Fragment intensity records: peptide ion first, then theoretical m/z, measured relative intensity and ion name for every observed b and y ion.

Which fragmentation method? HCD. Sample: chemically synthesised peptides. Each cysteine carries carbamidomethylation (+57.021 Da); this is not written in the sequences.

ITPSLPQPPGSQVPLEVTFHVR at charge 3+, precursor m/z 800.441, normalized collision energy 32
m=175.119;h=4 y1
m=215.139;h=8 b2
m=274.187;h=2 y2
m=312.192;h=1 b3
m=330.185;h=1 y5(2+)
m=379.719;h=1 y6(2+)
m=399.224;h=3 b4
m=411.246;h=3 y3
m=444.240;h=1 y7(2+)
m=500.782;h=1 y8(2+)
m=512.308;h=3 b5
m=549.309;h=16 y9(2+)
m=558.315;h=4 y4
m=598.843;h=1 y10(2+)
m=659.362;h=9 y5
m=737.419;h=1 b7
m=758.431;h=9 y6
m=783.425;h=4 y14(2+)
m=831.952;h=100 y15(2+)
m=887.473;h=16 y7
m=944.507;h=5 y17(2+)
m=1000.557;h=6 y8
m=1001.049;h=1 y18(2+)
m=1093.092;h=2 y20(2+)
m=1097.610;h=59 y9
m=1196.679;h=4 y10
m=1203.637;h=1 b12
m=1302.705;h=1 b13
m=1324.737;h=1 y11
m=1411.769;h=1 y12
m=1468.791;h=2 y13
m=1565.844;h=4 y14
m=1662.896;h=6 y15

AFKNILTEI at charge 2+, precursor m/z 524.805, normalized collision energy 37
m=132.102;h=100 y1
m=219.113;h=16 b2
m=261.145;h=7 y2
m=347.208;h=10 b3
m=362.192;h=10 y3
m=394.737;h=3 b7(2+)
m=461.251;h=43 b4
m=574.335;h=58 b5
m=687.419;h=16 b6
m=788.466;h=4 b7
m=830.498;h=6 y7

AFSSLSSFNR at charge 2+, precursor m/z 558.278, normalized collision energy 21
m=175.119;h=3 y1
m=219.113;h=53 b2
m=289.162;h=5 y2
m=306.145;h=18 b3
m=362.193;h=2 y6(2+)
m=393.177;h=6 b4
m=405.709;h=1 y7(2+)
m=436.230;h=10 y3
m=449.225;h=20 y8(2+)
m=506.261;h=16 b5
m=522.759;h=10 y9(2+)
m=523.262;h=31 y4
m=593.293;h=6 b6
m=610.294;h=100 y5
m=680.325;h=1 b7
m=723.378;h=25 y6
m=810.410;h=29 y7
m=897.442;h=99 y8
m=1044.511;h=1 y9

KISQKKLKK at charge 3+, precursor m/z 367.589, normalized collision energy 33
m=147.113;h=85 y1
m=275.208;h=38 y2
m=388.292;h=50 y3
m=430.290;h=100 y7(2+)
m=477.827;h=45 b8(2+)
m=486.832;h=70 y8(2+)
m=516.387;h=56 y4
m=585.372;h=50 b5

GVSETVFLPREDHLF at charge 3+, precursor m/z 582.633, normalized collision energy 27
m=157.097;h=24 b2
m=166.086;h=17 y1
m=244.129;h=7 b3
m=279.170;h=7 y2
m=457.230;h=4 y7(2+)
m=513.772;h=6 y8(2+)
m=587.306;h=24 y9(2+)
m=636.840;h=18 y10(2+)
m=687.364;h=46 y11(2+)
m=751.886;h=15 y12(2+)
m=795.402;h=100 y13(2+)
m=913.453;h=19 y7
m=1026.537;h=7 y8
m=1173.605;h=9 y9

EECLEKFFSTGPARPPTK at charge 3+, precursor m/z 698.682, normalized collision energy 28
m=147.113;h=25 y1
m=248.160;h=2 y2
m=259.092;h=29 b2
m=345.213;h=3 y3
m=383.732;h=78 y7(2+)
m=412.243;h=68 y8(2+)
m=419.123;h=25 b3
m=442.266;h=29 y4
m=462.767;h=45 y9(2+)
m=506.283;h=27 y10(2+)
m=532.207;h=7 b4
m=579.817;h=15 y11(2+)
m=598.367;h=7 y5
m=653.351;h=16 y12(2+)
m=661.250;h=9 b5
m=669.404;h=9 y6
m=717.399;h=34 y13(2+)
m=766.457;h=100 y7
m=781.920;h=44 y14(2+)
m=789.345;h=6 b6
m=823.478;h=76 y8
m=826.891;h=12 b14(2+)
m=838.462;h=27 y15(2+)
m=918.477;h=49 y16(2+)
m=924.526;h=30 y9
m=936.413;h=14 b7
m=974.467;h=16 b17(2+)
m=982.999;h=4 y17(2+)
m=1011.558;h=26 y10
m=1083.482;h=7 b8
m=1158.627;h=5 y11
m=1170.514;h=6 b9
m=1305.695;h=4 y12

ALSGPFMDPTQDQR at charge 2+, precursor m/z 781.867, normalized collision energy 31
m=175.119;h=8 y1
m=185.128;h=11 b2
m=272.160;h=2 b3
m=303.178;h=24 y2
m=329.182;h=2 b4
m=418.204;h=6 y3
m=546.263;h=4 y4
m=573.303;h=1 b6
m=617.780;h=28 y10(2+)
m=646.290;h=11 y11(2+)
m=647.311;h=3 y5
m=689.806;h=5 y12(2+)
m=704.344;h=3 b7
m=744.363;h=100 y6
m=746.348;h=2 y13(2+)
m=819.371;h=3 b8
m=859.390;h=46 y7
m=990.431;h=30 y8
m=1137.499;h=11 y9
m=1234.552;h=14 y10
m=1291.574;h=7 y11
m=1378.606;h=10 y12

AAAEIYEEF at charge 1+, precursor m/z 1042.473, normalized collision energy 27
m=143.081;h=6 b2
m=166.086;h=6 y1
m=214.119;h=13 b3
m=295.129;h=11 y2
m=343.161;h=100 b4
m=424.171;h=5 y3
m=456.245;h=55 b5
m=587.235;h=15 y4
m=619.309;h=29 b6
m=700.319;h=6 y5
m=748.351;h=24 b7
m=877.394;h=12 b8

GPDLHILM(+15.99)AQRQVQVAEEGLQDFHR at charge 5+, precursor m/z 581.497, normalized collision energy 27
m=155.081;h=36 b2
m=175.119;h=47 y1
m=351.670;h=31 y5(2+)
m=436.722;h=32 y7(2+)
m=459.246;h=21 y3
m=459.575;h=21 b12(3+)
m=501.244;h=41 y8(2+)
m=535.284;h=68 b14(3+)
m=565.765;h=68 y9(2+)
m=574.273;h=69 y4
m=601.283;h=91 y10(2+)
m=633.336;h=20 b6
m=650.818;h=60 y11(2+)
m=671.008;h=40 y17(3+)
m=688.859;h=96 b12(2+)
m=702.332;h=87 y5
m=738.393;h=86 b13(2+)
m=802.422;h=100 b14(2+)
m=815.416;h=34 y6
m=851.956;h=40 b15(2+)
m=887.475;h=32 b16(2+)

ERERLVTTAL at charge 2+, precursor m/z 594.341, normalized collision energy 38
m=132.102;h=67 y1
m=203.139;h=66 y2
m=286.151;h=78 b2
m=342.693;h=19 b5(2+)
m=392.227;h=17 b6(2+)
m=415.194;h=19 b3
m=442.751;h=27 b7(2+)
m=493.275;h=51 b8(2+)
m=528.793;h=100 b9(2+)
m=529.819;h=69 y9(2+)
m=902.531;h=22 y8